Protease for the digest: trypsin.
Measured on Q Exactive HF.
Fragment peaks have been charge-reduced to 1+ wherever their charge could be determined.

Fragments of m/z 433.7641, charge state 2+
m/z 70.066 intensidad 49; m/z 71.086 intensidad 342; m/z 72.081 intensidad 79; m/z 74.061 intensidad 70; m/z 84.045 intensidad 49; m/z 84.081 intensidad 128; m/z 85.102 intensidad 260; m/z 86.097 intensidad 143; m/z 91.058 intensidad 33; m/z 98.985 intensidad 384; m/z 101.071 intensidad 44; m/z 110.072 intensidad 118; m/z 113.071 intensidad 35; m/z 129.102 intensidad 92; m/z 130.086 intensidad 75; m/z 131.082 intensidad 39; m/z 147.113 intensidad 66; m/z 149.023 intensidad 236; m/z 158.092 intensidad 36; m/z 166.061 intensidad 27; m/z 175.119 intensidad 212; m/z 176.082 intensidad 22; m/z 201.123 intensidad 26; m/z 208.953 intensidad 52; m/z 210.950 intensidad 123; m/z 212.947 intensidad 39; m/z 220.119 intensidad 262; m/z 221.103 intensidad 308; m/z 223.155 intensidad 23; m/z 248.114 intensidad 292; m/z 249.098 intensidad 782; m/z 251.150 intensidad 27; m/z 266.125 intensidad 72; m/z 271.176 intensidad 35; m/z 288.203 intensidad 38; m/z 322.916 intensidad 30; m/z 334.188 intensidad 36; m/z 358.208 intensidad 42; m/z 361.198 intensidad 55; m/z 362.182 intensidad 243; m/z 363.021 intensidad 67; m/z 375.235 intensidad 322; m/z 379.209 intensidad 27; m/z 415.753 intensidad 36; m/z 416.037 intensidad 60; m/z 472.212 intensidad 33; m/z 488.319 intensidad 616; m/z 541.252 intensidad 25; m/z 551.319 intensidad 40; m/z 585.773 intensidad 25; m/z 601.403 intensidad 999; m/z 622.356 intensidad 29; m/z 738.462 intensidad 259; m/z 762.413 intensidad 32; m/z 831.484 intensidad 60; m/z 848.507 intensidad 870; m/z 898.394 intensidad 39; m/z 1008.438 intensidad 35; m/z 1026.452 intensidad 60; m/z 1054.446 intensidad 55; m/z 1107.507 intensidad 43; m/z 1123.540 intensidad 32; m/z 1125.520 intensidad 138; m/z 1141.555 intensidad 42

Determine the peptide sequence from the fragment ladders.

Converting the precursor at m/z 433.7641 (2+) to neutral mass gives 865.514 Da.

From the C-terminus, the y series, with water plus one proton (19.018) as its origin:
y1 175.119: +156.101 = R
y2 288.203: +113.084 = L/I
y3 375.235: +87.032 = S
y4 488.319: +113.084 = L/I
y5 601.403: +113.084 = L/I
y6 738.462: +137.059 = H
Last y ion to whole peptide (MH+): 128.06 = Q

The b series is read from the N-terminus and starts from a proton (1.007):
b2 266.125: +265.118 = a gap (could be H + Q, in either order)
b3 379.209: +113.084 = L/I

With a calculated mass of 865.513 Da, QHLLSLR is the matched peptide. The mass differences alone cannot distinguish L from I.

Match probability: 0.99
Annotated peaks:
ion	m/z
imm(Q-NH3)	84.045
imm(L/I)	86.097
a1	101.071
imm(H)	110.072
y1-NH3	158.092
y1	175.119
int. LS	201.123
int. HL-CO	223.155
b2-H2O	248.114
b2-NH3	249.098
int. HL	251.150
b2	266.125
y2-NH3	271.176
y2	288.203
y3-NH3	358.208
b3-H2O	361.198
b3-NH3	362.182
y3	375.235
b3	379.209
y4	488.319
y5	601.403
y6	738.462